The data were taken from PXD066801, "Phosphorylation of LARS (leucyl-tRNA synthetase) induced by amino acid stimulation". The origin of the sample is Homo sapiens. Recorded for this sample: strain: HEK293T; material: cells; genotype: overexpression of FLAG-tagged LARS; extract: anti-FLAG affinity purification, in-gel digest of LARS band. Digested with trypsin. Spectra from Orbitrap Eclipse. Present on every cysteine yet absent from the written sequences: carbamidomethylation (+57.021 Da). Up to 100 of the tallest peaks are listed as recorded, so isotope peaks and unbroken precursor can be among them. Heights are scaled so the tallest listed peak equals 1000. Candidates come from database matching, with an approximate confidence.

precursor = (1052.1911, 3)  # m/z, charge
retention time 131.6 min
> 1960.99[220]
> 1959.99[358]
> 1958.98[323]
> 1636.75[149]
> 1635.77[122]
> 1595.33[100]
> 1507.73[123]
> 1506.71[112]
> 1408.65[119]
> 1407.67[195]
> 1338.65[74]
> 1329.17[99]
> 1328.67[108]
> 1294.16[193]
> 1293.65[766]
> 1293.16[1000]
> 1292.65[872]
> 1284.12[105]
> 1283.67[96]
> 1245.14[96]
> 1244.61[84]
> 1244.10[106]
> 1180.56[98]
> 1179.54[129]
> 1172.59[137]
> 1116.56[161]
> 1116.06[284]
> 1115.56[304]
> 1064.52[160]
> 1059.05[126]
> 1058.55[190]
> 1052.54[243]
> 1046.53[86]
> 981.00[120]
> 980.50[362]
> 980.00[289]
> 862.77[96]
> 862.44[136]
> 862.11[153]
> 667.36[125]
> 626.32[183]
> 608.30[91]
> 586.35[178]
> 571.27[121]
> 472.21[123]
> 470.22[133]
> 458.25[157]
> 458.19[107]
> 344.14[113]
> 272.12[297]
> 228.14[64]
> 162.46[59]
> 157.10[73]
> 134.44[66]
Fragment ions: 157.10 b(2); 272.12 b(3); 344.14 int DLD; 458.25 y(3); 470.22 int EDKP; 571.27 b(6); 586.35 y(4); 667.36 int PLLEVD; 980.00 y(16)²⁺; 980.50 y(16)²⁺ M+1; 981.00 y(16)²⁺ M+2; 1046.53 parent-NH3³⁺; 1064.52 y(8); 1115.56 y(19)²⁺; 1116.06 y(19)²⁺ M+1; 1116.56 y(19)²⁺ M+2; 1179.54 y(9); 1244.10 y(22)²⁺; 1244.61 y(22)²⁺ M+1; 1283.67 y(23)-H2O²⁺; 1284.12 y(23)-NH3²⁺; 1292.65 y(10); 1293.65 y(10) M+1; 1407.67 y(11); 1506.71 y(12); 1635.77 y(13); 1958.98 y(16); 1959.99 y(16) M+1; 1960.99 y(16) M+2
Candidate sequences:
- GVDLDAPGSIN(deam)GVPLLEVDLDSFEDKPWR	40%
Neutral mass: 3153.551 Da